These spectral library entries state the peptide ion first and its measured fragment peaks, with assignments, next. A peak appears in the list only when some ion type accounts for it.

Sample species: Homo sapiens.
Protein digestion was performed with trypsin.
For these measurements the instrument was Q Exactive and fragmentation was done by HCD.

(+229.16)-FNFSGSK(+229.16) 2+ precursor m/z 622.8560
120.081	4	F immonium
230.170	100	intact tag
349.244	14	a_1
376.276	26	y_1
377.239	20	b_1
463.286	6	a_2
463.310	5	y_2
491.278	18	b_2
520.330	19	y_3
607.362	19	y_4
610.355	16	a_3
614.343	9	p-NH3++
638.349	10	b_3
725.381	7	b_4
754.429	11	y_5
782.406	4	b_5
868.472	20	y_6
Confidence: 0.99

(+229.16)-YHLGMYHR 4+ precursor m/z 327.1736
136.076	45	Y immonium
156.593	7	y_2++
158.093	10	y_1-NH3
175.119	51	y_1
230.170	100	intact tag
265.650	17	b_2++
295.152	10	y_2-NH3
301.130	9	YH internal
312.178	39	y_2
332.156	5	y_5++
350.703	44	b_4++
365.239	35	a_1
393.234	52	b_1
475.241	40	y_3
502.298	12	a_2
530.293	55	b_2
606.282	7	y_4
663.304	32	y_5
700.398	7	b_4
Confidence: 0.99

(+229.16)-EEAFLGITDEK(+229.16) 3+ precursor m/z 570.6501
120.081	29	F immonium
143.118	9	LG-CO internal
171.113	4	LG internal
189.087	5	TD-CO internal
217.082	11	TD internal
230.170	58	intact tag
272.160	4	GIT internal
331.218	4	a_1
359.213	19	b_1
376.276	58	y_1
460.261	10	a_2
487.309	14	y_2-H2O
488.256	51	b_2
505.319	66	y_2
531.298	14	a_3
559.293	90	b_3
620.345	38	y_3
678.367	27	a_4
703.381	8	y_4-H2O
706.362	100	b_4
721.394	52	y_4
791.447	4	a_5
819.445	35	b_5
876.467	90	b_6
891.500	9	y_6
Confidence: 0.99

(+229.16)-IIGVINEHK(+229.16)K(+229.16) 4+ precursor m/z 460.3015
230.170	91	intact tag
290.869	8	y_3+++
315.259	20	a_1
343.254	32	b_1
367.270	27	y_2++
376.276	43	y_1
435.800	33	y_3++
456.338	20	b_2
491.316	8	y_4-H2O++
500.322	17	y_4++
513.360	100	b_3
557.342	38	y_5++
584.434	26	a_4
612.428	52	b_4
613.887	8	y_6++
725.512	7	b_5
Confidence: 0.99

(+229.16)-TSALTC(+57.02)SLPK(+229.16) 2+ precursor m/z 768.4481
230.169	100	intact tag
376.274	60	y_1
418.248	15	b_2
473.327	84	y_2
489.286	30	b_3
602.369	16	b_4
703.418	7	b_5
950.483	26	b_7
1063.567	20	b_8
Confidence: 0.99